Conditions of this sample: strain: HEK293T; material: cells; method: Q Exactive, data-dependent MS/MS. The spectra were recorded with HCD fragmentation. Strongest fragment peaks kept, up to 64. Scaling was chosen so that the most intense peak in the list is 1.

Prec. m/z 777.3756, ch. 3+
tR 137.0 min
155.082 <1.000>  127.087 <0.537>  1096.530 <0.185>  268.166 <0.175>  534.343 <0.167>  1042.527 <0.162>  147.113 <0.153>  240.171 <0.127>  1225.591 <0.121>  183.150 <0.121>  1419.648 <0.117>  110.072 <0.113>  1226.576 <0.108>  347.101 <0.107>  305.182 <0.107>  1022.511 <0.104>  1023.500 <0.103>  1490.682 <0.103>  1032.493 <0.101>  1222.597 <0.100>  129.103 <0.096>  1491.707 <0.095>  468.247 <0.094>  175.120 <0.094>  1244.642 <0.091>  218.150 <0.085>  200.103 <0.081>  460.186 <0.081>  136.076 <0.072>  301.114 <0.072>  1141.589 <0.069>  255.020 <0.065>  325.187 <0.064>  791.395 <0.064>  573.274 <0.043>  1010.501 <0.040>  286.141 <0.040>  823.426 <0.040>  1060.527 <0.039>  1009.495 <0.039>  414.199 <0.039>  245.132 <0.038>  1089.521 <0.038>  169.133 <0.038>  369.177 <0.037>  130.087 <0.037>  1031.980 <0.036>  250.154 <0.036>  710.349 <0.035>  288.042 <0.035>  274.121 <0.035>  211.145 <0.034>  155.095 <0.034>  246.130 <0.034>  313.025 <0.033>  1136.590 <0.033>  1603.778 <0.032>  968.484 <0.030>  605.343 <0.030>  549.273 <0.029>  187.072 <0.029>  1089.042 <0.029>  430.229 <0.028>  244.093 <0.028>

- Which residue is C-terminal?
  Lysine (K).

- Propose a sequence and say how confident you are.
  1. GPLGEC(cam)IIAGHESGELNQYSAK (confidence 0.99)

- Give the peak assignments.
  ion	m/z
y1	147.113
y2	218.150
y3	305.182
y4	468.247
y6	710.349
y7	823.426
y9	1009.495
y10	1096.530
y13	1419.648
y14	1490.682
y15	1603.778
y19++	1031.980
b2	155.082
b3	268.166
b4	325.187
b10	968.484
y1-H2O	129.103
y1-NH3	130.087
b3-H2O	250.154
a2	127.087
a3	240.171
internal-PL-CO	183.150
internal-GE	187.072
internal-PL	211.145
internal-C(cam)I-CO	246.130
internal-C(cam)I	274.121
internal-GEC(cam)	347.101
internal-GELN	414.199
internal-LGEC(cam)	460.186
Imm-H	110.072
Imm-Y	136.076
y9 13C	1010.501

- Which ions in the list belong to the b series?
  b2, b3, b4 and b10.